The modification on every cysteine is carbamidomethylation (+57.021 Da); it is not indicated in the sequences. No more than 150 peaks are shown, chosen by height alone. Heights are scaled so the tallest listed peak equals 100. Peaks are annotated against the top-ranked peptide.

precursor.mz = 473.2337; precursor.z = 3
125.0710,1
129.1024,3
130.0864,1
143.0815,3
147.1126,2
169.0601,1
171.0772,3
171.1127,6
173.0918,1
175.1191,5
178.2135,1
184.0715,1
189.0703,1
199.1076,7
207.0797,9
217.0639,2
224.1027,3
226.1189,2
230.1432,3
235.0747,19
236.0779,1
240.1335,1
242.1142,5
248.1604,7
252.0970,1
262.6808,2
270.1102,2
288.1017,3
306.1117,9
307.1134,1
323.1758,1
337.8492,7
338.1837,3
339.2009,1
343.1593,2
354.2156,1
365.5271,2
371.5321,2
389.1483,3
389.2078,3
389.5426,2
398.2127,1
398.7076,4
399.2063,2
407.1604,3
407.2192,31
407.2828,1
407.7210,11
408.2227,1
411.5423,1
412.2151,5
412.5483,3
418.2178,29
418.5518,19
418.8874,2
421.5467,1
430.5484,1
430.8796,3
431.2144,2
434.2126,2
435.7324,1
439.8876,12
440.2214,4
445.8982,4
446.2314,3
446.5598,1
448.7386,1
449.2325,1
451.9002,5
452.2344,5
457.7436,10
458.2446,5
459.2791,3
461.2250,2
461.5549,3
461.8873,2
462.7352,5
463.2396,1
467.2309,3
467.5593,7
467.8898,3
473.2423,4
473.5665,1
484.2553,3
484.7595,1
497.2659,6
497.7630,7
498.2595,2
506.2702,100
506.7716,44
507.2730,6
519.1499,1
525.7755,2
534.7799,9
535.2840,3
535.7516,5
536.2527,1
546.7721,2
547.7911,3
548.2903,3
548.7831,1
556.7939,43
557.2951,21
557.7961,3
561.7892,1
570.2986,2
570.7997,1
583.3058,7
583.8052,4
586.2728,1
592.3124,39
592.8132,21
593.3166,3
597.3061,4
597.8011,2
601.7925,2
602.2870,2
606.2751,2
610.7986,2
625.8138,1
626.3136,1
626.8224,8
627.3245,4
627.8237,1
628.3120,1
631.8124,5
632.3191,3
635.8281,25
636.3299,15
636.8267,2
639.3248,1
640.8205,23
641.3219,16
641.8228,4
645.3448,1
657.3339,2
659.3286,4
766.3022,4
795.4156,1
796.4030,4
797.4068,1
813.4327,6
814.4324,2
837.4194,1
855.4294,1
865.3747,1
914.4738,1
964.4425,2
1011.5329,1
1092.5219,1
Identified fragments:
  175.12 y1 +R
  459.28 y4 +GAR
  230.14 y4²⁺
  645.34 y6 +GE
  323.18 y6²⁺
  813.43 y8 +PA
  407.22 y8²⁺
  914.47 y9 +T
  457.74 y9²⁺
  1011.53 y10 +P
  506.27 y10²⁺
  556.79 y11²⁺ +T
  371.53 y11³⁺
  592.31 y12²⁺ +A
  635.83 y13²⁺ +S
  235.07 b2 +M[Oxidation]S
  306.11 b3 +A
  407.16 b4 +T
  628.31 y6-NH3
  795.42 y8-H2O
  796.40 y8-NH3
  398.21 y8-H2O²⁺
  398.71 y8-NH3²⁺
  448.74 y9-H2O²⁺
  449.23 y9-NH3²⁺
  497.27 y10-H2O²⁺
  547.79 y11-H2O²⁺
  583.31 y12-H2O²⁺
  626.82 y13-H2O²⁺
  171.08 b2-CH4SO
  217.06 b2-H2O
  242.11 b3-CH4SO
  288.10 b3-H2O
  343.16 b4-CH4SO
  389.15 b4-H2O
  207.08 a2
  451.90 precursor-CH4SO³⁺
  467.23 precursor-H2O³⁺
  467.56 precursor-NH3³⁺
  171.11 internal-TP-CO
  173.09 internal-AT
  199.11 internal-TP
  226.12 internal-PAG
  236.08 b2+i
  307.11 b3+i
  399.21 y8-NH3²⁺+i
  407.72 y8²⁺+i
  408.22 y8²⁺+2i
  452.23 precursor-CH4SO³⁺+i
  458.24 y9²⁺+i
  467.89 precursor-NH3³⁺+i
  497.76 y10-H2O²⁺+i
  498.26 y10-H2O²⁺+2i
  506.77 y10²⁺+i
  507.27 y10²⁺+2i
  548.29 y11-H2O²⁺+i
  548.78 y11-H2O²⁺+2i
  557.30 y11²⁺+i
  557.80 y11²⁺+2i
  583.81 y12-H2O²⁺+i
  592.81 y12²⁺+i
  593.32 y12²⁺+2i
  627.32 y13-H2O²⁺+i
  627.82 y13-H2O²⁺+2i
  636.33 y13²⁺+i
  636.83 y13²⁺+2i
  797.41 y8-NH3+i
  814.43 y8+i
Potential peptides: {"M[Oxidation]SATPTPAGEGARR": "confident, 99%"}
PTMs: oxidation on M1; Mass error: +0.9 ppm; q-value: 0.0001; Observed mass: 1416.679 Da; Order not fixed by the main ion series: P7-A8, G9-E10, G11-R13

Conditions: Sample conditions: run type: standard; material: synthetic tryptic peptide pool. Run on Orbitrap Fusion ETD, fragmented with HCD. These are synthetic peptides, not a digest.